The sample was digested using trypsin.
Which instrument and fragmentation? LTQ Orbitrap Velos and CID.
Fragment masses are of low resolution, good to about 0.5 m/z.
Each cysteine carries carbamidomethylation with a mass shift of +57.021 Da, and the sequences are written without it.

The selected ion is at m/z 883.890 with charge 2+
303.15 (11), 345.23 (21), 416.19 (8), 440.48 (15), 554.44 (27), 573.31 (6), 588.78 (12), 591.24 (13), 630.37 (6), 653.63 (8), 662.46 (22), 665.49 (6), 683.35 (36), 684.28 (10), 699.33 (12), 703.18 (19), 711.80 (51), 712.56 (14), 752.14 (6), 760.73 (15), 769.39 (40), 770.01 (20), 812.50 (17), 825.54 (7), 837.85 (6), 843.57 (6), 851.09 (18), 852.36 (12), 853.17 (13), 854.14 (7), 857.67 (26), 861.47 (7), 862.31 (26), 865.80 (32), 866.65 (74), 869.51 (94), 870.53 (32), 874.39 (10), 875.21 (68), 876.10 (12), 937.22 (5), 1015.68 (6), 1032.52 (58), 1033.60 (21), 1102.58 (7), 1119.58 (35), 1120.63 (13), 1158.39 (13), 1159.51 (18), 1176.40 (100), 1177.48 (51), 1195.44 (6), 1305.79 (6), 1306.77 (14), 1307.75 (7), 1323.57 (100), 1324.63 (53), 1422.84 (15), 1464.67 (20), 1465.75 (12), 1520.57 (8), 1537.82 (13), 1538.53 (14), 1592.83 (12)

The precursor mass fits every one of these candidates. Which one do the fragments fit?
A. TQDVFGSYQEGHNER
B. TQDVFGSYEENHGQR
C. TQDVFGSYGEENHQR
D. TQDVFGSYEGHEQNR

C, namely TQDVFGSYGEENHQR.

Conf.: 0.99
Peak assignments: y2 (303.15) | y3 (440.48) | y4 (554.44) | y5 (683.35) | y6 (812.50) | y7 (869.51) | y8 (1032.52) | y9 (1119.58) | y10 (1176.40) | y10(2+) (588.78) | y11 (1323.57) | y11(2+) (662.46) | y12 (1422.84) | y12(2+) (711.80) | y13 (1537.82) | y13(2+) (769.39) | b3 (345.23) | b5 (591.24) | b13 (1464.67) | b14 (1592.83) | y5-18 (665.49) | y7-17 (852.36) | y9-17 (1102.58) | y10-17 (1159.51) | b5-18 (573.31) | b6-18 (630.37) | b11-18 (1195.44) | a4 (416.19) | prec-18(2+) (875.21) | y5 isotope (684.28) | y7 isotope (870.53) | y8 isotope (1033.60) | y9 isotope (1120.63) | y10 isotope (1177.48) | y11 isotope (1324.63) | b13 isotope (1465.75)